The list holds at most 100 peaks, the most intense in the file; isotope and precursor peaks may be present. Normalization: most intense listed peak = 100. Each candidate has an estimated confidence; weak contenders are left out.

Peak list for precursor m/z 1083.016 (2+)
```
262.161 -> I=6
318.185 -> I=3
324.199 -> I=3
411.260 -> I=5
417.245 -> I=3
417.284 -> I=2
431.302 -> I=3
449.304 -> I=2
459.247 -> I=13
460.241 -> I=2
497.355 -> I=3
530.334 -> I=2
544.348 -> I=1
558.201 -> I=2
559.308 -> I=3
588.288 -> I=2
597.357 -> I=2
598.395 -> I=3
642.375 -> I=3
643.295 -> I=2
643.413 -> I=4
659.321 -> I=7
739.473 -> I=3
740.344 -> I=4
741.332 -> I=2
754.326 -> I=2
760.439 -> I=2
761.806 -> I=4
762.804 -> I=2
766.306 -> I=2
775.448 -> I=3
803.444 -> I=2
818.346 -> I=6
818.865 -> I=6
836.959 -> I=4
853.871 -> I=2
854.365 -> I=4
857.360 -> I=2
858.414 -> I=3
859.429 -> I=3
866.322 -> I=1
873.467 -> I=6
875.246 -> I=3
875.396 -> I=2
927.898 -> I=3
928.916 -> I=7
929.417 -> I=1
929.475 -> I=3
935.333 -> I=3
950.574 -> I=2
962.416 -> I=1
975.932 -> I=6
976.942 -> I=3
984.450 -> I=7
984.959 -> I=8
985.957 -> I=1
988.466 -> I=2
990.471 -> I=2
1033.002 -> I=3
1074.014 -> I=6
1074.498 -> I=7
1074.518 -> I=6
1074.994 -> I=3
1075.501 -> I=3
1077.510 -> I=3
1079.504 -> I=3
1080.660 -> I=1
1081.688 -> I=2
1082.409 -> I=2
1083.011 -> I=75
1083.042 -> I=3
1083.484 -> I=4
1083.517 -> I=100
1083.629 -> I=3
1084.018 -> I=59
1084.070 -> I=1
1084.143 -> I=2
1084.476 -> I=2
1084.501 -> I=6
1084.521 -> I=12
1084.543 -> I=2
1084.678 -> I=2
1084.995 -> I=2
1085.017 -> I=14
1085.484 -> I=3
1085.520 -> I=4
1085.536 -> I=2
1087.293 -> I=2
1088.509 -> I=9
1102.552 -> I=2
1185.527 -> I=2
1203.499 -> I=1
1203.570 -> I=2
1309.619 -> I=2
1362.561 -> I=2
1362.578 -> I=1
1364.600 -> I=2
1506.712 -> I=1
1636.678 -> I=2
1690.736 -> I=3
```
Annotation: y3 +HFR at 459.247, y4 +E at 588.288, y5 +A at 659.321, y7 +QA at 858.414, y9 +TE at 1088.509, y11 +C[+57.0215]N at 1362.578, y12++ +C[+57.0215] at 761.806, y13++ +L at 818.346, y14++ +A at 853.871, b5 at 530.334, b6 +L at 643.413, b7 +C[+57.0215] at 803.444, b9 +C[+57.0215]N at 1077.510, b13 at 1506.712, y10-NH3 at 1185.527, a7 at 775.448, precursor-H2O++ at 1074.014, precursor-NH3++ at 1074.498, precursor++ at 1083.011, precursor-H2O++ iso1 at 1074.518, precursor-NH3++ iso1 at 1074.994, precursor-NH3++ iso2 at 1075.501, precursor++ iso1 at 1083.517, precursor++ iso2 at 1084.018
What it could be:
  VVLFALC[+57.0215]C[+57.0215]NTEQAAEHFR | 0.99
Modifications: carbamidomethylation on C7 and carbamidomethylation on C8; Chemical formula: C94H145N27O28S2; Monoisotopic mass: 2164.0194 Da; Bonds covered: 9 of 17; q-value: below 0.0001; From protein: Pogo transposable element with ZNF domain (POGZ, Q7Z3K3); Taxon: Homo sapiens; Observed mass: 2164.017 Da; Residues whose order the peaks leave open: V1-F4, C8-N9, T10-E11, Q12-A13, H16-R18

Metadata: Sampled organism(s): Homo sapiens. Experimental condition: material: esophagogastric junction tissue. Digestion: trypsin. Spectra were acquired on autoflex.